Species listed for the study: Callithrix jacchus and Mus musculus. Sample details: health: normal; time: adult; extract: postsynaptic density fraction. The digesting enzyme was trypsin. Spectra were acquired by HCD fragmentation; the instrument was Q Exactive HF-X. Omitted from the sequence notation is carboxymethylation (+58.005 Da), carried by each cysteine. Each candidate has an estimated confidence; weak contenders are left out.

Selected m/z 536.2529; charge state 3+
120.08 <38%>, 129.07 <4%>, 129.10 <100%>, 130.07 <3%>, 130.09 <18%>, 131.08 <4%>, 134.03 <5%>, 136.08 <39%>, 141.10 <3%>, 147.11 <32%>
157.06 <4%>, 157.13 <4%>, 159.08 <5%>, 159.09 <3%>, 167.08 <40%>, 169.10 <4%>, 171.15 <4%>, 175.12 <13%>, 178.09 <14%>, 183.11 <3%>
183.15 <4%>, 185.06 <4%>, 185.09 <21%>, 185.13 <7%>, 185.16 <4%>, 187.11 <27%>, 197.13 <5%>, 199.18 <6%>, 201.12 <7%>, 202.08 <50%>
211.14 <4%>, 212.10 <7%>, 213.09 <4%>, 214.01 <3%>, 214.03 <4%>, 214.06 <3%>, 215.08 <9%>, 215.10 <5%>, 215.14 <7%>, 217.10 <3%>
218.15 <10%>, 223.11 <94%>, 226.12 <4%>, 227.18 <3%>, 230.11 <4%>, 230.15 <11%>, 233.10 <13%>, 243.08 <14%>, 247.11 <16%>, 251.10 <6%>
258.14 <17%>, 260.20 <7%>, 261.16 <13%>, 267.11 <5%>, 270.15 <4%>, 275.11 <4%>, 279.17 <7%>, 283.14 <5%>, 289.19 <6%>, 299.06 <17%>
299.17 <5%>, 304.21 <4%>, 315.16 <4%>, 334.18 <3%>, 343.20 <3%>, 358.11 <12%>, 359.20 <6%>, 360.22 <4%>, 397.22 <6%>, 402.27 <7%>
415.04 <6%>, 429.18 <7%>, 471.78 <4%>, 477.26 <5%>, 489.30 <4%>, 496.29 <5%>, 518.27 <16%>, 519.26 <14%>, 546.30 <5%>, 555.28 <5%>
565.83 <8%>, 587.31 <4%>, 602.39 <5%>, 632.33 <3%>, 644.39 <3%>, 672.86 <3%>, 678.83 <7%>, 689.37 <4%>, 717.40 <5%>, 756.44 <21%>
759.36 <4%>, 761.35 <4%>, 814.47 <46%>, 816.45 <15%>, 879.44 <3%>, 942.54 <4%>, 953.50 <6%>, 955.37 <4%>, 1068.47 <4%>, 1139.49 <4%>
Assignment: SYCIEHGDLELAAK
Est. probability: 0.95
Share of listed intensity explained: 33%
Backbone bonds with an ion: 7 of 13
Measured neutral mass: 1605.737 Da
Identified fragments: y1 = 147.11, y2 = 218.15, y3 = 289.19, y4 = 402.27, y8 = 816.45, y9 = 953.50, y9++ = 477.26, y12++ = 678.83, b2 = 251.10, y1-H2O = 129.10, y1-NH3 = 130.09, y2-NH3 = 201.12, a2 = 223.11, Imm-Y = 136.08